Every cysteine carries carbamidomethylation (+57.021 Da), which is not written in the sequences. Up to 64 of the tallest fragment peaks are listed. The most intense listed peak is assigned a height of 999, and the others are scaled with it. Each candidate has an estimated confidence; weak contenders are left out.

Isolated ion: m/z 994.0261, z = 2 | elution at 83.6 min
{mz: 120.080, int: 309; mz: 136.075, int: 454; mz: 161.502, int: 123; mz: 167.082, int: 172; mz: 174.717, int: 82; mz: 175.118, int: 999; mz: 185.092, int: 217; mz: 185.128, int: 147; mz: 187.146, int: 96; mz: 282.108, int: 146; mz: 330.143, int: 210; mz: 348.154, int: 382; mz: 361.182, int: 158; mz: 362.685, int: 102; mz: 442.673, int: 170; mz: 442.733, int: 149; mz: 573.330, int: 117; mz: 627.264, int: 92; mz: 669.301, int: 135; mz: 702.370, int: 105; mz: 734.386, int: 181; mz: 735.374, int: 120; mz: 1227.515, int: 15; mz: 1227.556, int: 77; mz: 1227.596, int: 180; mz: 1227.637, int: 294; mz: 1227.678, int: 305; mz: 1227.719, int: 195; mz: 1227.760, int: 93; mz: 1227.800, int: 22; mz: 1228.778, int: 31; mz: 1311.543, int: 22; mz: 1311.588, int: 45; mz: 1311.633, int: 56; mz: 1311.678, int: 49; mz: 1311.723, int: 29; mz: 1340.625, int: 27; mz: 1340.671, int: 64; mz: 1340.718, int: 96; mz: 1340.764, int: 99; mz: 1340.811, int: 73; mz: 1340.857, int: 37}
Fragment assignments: 175.12 (y1); 361.18 (y3); 573.33 (y5); 702.37 (y6); 1227.68 (y11); 1340.76 (y12); 185.13 (b2); 330.14 (int. PSY-H2O); 348.15 (int. PSY); 136.08 (immonium Y)
Top candidate: LADPSYINNALLELVADR (fairly confident, 90%)
Precursor mass error: -2.3 ppm; Intensity explained: 46%; Cleavages seen: 7 of 17; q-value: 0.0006; Protein: Anti-sigma-28 factor FlgM C-terminal domain-containing protein (HMPREF9195_00945, A0AA87NQT7); Residues: 70-87; Precursor neutral mass: 1986.038 Da; Order not shown by the fragments: L1-A2, D3-Y6, N8-L12, L14-V15, A16-D17

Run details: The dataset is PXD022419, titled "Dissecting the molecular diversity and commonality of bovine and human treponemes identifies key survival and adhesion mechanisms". The sample: material: cell pellet. Digestion was done with trypsin. Measurements were performed with Q Exactive as the instrument.